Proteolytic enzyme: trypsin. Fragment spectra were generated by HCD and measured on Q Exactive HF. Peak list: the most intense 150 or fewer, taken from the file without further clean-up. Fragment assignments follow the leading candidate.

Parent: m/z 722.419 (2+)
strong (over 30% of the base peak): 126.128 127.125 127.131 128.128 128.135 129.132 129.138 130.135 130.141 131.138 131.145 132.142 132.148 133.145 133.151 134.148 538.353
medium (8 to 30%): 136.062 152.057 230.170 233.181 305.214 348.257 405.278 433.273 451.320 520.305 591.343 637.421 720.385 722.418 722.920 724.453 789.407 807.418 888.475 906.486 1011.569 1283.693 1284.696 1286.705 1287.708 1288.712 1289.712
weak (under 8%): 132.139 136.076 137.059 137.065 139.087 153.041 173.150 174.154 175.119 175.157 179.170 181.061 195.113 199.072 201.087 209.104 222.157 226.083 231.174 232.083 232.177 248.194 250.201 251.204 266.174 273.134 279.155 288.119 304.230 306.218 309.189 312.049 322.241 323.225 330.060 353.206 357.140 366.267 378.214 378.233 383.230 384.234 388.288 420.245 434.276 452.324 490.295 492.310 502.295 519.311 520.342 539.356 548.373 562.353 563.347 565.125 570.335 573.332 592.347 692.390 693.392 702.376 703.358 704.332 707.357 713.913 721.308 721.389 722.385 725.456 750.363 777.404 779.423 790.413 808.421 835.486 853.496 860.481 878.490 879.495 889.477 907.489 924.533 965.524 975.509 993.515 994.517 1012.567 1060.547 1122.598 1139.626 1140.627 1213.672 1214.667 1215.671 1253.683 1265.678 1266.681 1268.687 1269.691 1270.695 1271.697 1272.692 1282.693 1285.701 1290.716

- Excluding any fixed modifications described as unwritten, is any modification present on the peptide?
  Yes. On the peptide: a TMTpro tag on the N-terminus and a TMTpro tag on K8.

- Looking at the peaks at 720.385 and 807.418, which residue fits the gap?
  The observed gap, 87.033, agrees with the residue mass of serine (S), 87.032.

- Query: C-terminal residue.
  That is lysine (K).

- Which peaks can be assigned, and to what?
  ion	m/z
reporter ion	126.128
reporter ion	127.131
reporter ion	128.135
reporter ion	132.148
reporter ion	131.145
reporter ion	133.151
reporter ion	130.141
reporter ion	129.138
reporter ion	129.132
reporter ion	128.128
reporter ion	131.138
reporter ion	127.125
reporter ion	132.142
reporter ion	133.145
reporter ion	130.135
reporter ion	134.148
y2	538.353
b1	433.273
y1	451.320
parent 2+	722.418
b4	720.385
b5	807.418
y4	724.453
intact tag	305.214
b2	520.305
a1	405.278
b3	591.343
y3	637.421
parent 2+ iso1	722.920
b6-H2O	888.475
b5-H2O	789.407
y7	1011.569
b6	906.486
b7	993.515
a3	563.347
y5	853.496
a2	492.310
a4	692.390
b4 iso1	721.389
a6	878.490
a5	779.423
b3-H2O	573.332
y2 iso1	539.356
b5 iso1	808.421
b1 iso1	434.276
y6	924.533
b6 iso1	907.489
y4 iso1	725.456
b2-H2O	502.295
y7 iso1	1012.567
y2-H2O	520.342
b6-H2O iso1	889.477
reporter ion	132.139
b7-H2O	975.509
a7	965.524
y5-H2O	835.486
y1 iso1	452.324
a4 iso1	693.392
b3 iso1	592.347
intact tag iso1	306.218
int(AE)	201.087
b7 iso1	994.517
int(SAE)	288.119
a6 iso1	879.495
b4-H2O	702.376
b4-NH3	703.358
b5-H2O iso1	790.413

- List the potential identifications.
  1. (tmtpro)-QSAESVSK(tmtpro) 0.99

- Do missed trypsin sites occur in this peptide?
  None were missed.